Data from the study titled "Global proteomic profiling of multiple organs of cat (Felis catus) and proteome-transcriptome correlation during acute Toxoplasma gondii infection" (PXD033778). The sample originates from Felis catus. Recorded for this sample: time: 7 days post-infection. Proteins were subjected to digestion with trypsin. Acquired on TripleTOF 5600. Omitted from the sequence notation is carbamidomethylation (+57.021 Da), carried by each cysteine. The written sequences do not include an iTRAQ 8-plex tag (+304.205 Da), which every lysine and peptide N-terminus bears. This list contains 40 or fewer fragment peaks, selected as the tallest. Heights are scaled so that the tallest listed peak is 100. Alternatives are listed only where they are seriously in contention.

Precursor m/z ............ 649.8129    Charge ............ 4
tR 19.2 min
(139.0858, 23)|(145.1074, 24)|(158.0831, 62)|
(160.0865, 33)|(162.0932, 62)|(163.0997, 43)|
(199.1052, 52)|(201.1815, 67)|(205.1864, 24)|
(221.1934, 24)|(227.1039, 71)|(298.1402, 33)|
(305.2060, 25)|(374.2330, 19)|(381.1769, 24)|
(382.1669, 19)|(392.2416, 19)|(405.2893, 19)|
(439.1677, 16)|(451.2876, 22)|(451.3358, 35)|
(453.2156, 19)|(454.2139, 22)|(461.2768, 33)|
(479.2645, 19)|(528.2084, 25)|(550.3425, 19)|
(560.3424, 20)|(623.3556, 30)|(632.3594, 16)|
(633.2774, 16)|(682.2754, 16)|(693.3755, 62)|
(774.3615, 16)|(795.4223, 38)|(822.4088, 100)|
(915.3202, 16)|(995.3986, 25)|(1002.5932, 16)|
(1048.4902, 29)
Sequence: SSVDEPEPEPEATEGDGDK - probable
Elemental formula: C94[13C]14H170N26[15N]2O45 | Monoisotopic mass: 2595.2285 Da | Precursor error: -2.3 ppm | Backbone bonds with an ion: 7 of 18 | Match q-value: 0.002 | Organism: Felis catus | Neutral mass: 2595.222 Da | Order not shown by the fragments: V3-D4, P6-E7, P8-E14, G15-D16, G17-K19
Marked peaks:
b(5) 822.4088
b(4) 693.3755
y(5) 795.4223
int(PEA) 298.1402
y(3) 623.3556
b(7) 1048.4902
y(6)-NH3²⁺ 454.2139
a(2) 451.2876
b(3)-H2O 560.3424
a(3) 550.3425
b(1) 392.2416
b(2) 479.2645